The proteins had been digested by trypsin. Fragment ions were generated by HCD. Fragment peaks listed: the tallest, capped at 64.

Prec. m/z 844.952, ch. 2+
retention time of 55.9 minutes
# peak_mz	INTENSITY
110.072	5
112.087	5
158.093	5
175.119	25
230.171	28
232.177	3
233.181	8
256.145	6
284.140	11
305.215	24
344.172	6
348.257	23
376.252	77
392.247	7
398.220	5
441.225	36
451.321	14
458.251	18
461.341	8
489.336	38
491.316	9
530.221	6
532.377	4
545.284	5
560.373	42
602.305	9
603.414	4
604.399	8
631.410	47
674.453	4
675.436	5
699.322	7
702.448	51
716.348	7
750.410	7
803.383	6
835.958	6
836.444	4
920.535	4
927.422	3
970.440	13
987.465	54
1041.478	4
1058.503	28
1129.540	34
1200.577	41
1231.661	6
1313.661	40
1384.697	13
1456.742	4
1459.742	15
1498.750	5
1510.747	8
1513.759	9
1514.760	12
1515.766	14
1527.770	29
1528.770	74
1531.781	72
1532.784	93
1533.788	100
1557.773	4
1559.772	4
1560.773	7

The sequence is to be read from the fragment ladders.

With a charge of 2+, the precursor at m/z 844.952 amounts to 1687.889 Da as a neutral molecule.

The y-ion series, read from the C-terminus, with a start of 19.018 (water plus a proton):
y1 175.119: +156.101 = R
y3 458.251: +283.132 = maybe P + W; order not shown
y4 545.284: +87.033 = S
y5 602.305: +57.021 = G
y6 716.348: +114.043 = N
y7 803.383: +87.035 = S
y9 987.465: +184.082 = maybe P + S; order not shown
y10 1058.503: +71.038 = A
y11 1129.540: +71.037 = A
y12 1200.577: +71.037 = A
y13 1313.661: +113.084 = L/I
Taking the last y ion from MH+ leaves 375.24 = A with the terminal +304.21

b ladder as read from the N-terminus, with a proton (1.007) as the base:
b1 376.252: +375.245 = A with the terminal +304.21
b2 489.336: +113.084 = L/I
b3 560.373: +71.037 = A
b4 631.410: +71.037 = A
b5 702.448: +71.038 = A
b ion 1231.661: +529.213 = a stretch that the mass alone does not identify
Gap from the last b ion to MH+ - H2O: 439.23 = a stretch that the mass alone does not identify

The steps fix [TMTpro]-ALAAA[184.082]SNGS[283.132]R, where a mass stands for residues that they leave open. L is written for L/I.

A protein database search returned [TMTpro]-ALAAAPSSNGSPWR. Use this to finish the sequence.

184.082 = PS (calculated 184.085)
283.132 = PW (calculated 283.132)
Peptide mass: 1687.897 Da (calculated).

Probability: 0.90
Peak labels:
- y1, 175.119
- y3, 458.251
- y4, 545.284
- y5, 602.305
- y6, 716.348
- y7, 803.383
- y9, 987.465
- y10, 1058.503
- y11, 1129.540
- y12, 1200.577
- y13, 1313.661
- b1, 376.252
- b2, 489.336
- b3, 560.373
- b4, 631.410
- b5, 702.448
- b11, 1231.661
- y1-NH3, 158.093
- y2-NH3, 344.172
- y3-NH3, 441.225
- y6-NH3, 699.322
- y9-NH3, 970.440
- y10-NH3, 1041.478
- a1, 348.257
- a2, 461.341
- a3, 532.377
- a4, 603.414
- a5, 674.453
- prec-H2O++, 835.958
- prec-NH3++, 836.444
- int. PW-CO, 256.145
- int. PW, 284.140
- int. PSSNGS, 530.221
- imm(R-NH3), 112.087
- intact tag, 305.215